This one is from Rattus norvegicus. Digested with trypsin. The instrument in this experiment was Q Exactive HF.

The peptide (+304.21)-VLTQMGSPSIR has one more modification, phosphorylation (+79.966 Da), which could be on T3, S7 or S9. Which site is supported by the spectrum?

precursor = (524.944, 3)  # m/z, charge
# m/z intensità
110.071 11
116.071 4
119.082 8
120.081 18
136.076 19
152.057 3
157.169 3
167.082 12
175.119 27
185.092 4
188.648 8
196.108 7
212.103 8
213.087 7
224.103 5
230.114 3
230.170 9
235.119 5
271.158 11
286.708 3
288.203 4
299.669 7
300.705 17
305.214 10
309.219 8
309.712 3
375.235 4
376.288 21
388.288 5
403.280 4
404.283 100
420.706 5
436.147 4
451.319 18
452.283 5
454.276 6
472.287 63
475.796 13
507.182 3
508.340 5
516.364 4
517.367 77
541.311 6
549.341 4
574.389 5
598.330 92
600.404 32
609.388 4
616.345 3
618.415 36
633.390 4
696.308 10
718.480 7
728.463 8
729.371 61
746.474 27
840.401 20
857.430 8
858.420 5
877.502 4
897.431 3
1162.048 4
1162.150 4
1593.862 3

Ion(s) y3 at 375.235 and y4 at 472.287: match for S7, no match for S9. What is seen for b3 at 618.415, y6 at 696.308 and b4 at 746.474 fits S7 and does not fit T3. The site turns out to be S7: (+304.21)-VLTQMGS(+79.97)PSIR.

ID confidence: 99%
Peak assignments: {"int PS-H2O": 167.082, "y1": 175.119, "int PS": 185.092, "int TQ-H2O": 212.103, "int TQ": 230.114, "y5-H3PO4++": 271.158, "y2": 288.203, "y6-H3PO4++": 299.669, "whole tag": 305.214, "y3": 375.235, "a1": 376.288, "b1": 404.283, "y4-H2O": 454.276, "y4": 472.287, "b2": 517.367, "y5-H3PO4": 541.311, "y6-H3PO4": 598.330, "b3-H2O": 600.404, "b3": 618.415, "y6": 696.308, "a4": 718.480, "b4-H2O": 728.463, "y7-H3PO4": 729.371, "b4": 746.474, "y8-H3PO4": 857.430}